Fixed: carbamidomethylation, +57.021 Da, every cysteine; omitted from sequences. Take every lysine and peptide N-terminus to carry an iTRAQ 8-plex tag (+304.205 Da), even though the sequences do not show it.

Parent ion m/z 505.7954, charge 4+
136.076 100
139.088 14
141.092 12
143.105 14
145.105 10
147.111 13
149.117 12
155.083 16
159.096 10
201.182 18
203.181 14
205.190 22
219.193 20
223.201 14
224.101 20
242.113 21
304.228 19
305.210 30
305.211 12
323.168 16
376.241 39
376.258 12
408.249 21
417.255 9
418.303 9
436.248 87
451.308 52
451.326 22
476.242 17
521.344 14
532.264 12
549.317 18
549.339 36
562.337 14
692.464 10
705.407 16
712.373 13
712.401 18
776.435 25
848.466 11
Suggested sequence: MLYPGSVYLLQK
Match probability: 90%
Mods: only the fixed ones
Elemental formula: C81[13C]14H154N20[15N]2O23S
Precursor mass error: -8.1 ppm
Matched intensity: 39%
Bond coverage: 5 of 11
Protein's organism: Felis catus
Measured neutral mass: 2019.152 Da
Peak annotations:
136.076 100 imm(Y)
139.088 14 unassigned
141.092 12 unassigned
143.105 14 unassigned
145.105 10 unassigned
147.111 13 unassigned
149.117 12 unassigned
155.083 16 unassigned
159.096 10 unassigned
201.182 18 unassigned
203.181 14 unassigned
205.190 22 unassigned
219.193 20 unassigned
223.201 14 unassigned
224.101 20 unassigned
242.113 21 internal PGS
304.228 19 unassigned
305.210 30 unassigned
305.211 12 cleaved tag
323.168 16 unassigned
376.241 39 unassigned
376.258 12 unassigned
408.249 21 unassigned
417.255 9 unassigned
418.303 9 unassigned
436.248 87 b1
451.308 52 unassigned
451.326 22 y1
476.242 17 unassigned
521.344 14 a2
532.264 12 unassigned
549.317 18 unassigned
549.339 36 b2
562.337 14 unassigned
692.464 10 y3
705.407 16 unassigned
712.373 13 unassigned
712.401 18 b3
776.435 25 unassigned
848.466 11 b5-H2O

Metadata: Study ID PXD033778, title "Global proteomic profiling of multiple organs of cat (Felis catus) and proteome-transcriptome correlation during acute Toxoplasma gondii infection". This sample is of Felis catus origin. Conditions of this sample: time: 7 days post-infection. Proteins were proteolysed with trypsin. Tandem mass spectra were obtained on TripleTOF 5600.